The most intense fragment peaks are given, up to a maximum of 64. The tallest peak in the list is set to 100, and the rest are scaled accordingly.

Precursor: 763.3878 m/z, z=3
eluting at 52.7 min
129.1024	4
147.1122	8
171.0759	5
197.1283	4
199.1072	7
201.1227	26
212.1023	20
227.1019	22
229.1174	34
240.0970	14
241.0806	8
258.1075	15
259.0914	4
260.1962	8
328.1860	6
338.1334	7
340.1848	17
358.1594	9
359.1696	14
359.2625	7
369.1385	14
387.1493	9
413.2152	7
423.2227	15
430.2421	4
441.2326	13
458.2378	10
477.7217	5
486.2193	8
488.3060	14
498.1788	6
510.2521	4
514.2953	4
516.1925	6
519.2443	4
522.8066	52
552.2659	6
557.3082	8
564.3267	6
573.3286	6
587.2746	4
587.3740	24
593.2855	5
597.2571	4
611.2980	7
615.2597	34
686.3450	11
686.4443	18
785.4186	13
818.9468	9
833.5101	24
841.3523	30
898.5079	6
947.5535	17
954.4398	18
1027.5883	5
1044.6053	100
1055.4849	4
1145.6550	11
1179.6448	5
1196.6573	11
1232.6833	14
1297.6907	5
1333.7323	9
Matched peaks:
147.1122 → y_1 +K
260.1962 → y_2 +I
359.2625 → y_3 +V
488.3060 → y_4 +E
587.3740 → y_5 +V
686.4443 → y_6 +V
833.5101 → y_7 +F
947.5535 → y_8 +N
1044.6053 → y_9 +P
522.8066 → y_9 2+
1145.6550 → y_10 +T
573.3286 → y_10 2+
1232.6833 → y_11 +S
1333.7323 → y_12 +T
229.1174 → b_2 +VE
358.1594 → b_3 +E
486.2193 → b_4 +Q
615.2597 → b_5 +E
841.3523 → b_7 +PE
954.4398 → b_8 +L
1055.4849 → b_9 +T
129.1024 → y_1-H2O
514.2953 → y_9-NH3 2+
564.3267 → y_10-H2O 2+
201.1227 → a_2
199.1072 → int TP
212.1023 → int PN
227.1019 → int EP
240.0970 → int EQ-H2O
241.0806 → int EE-H2O
258.1075 → int EQ
259.0914 → int EE
328.1860 → int VVE
340.1848 → int PEL
359.1696 → int PNF
369.1385 → int EEQ-H2O
387.1493 → int EEQ
441.2326 → int PELT
458.2378 → int PNFV
516.1925 → int EEQE
557.3082 → int PNFVV
686.3450 → int PNFVVE
Candidate: VEEQEPELTSTPNFVVEVIK picked at isotope +1
Posterior probability: 90%
Modified residues: none
Chemical formula: C102H163N23O36
Calculated mass: 2286.1631 Da
Intensity explained: 83%
Bonds covered: 17 of 19
Source protein: Complement component 1 Q subcomponent-binding protein, mitochondrial (C1QBP, Q07021)
Location: 155-174

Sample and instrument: Organism(s): Homo sapiens. Protease for the digest: trypsin. The peptide ions were fragmented by HCD.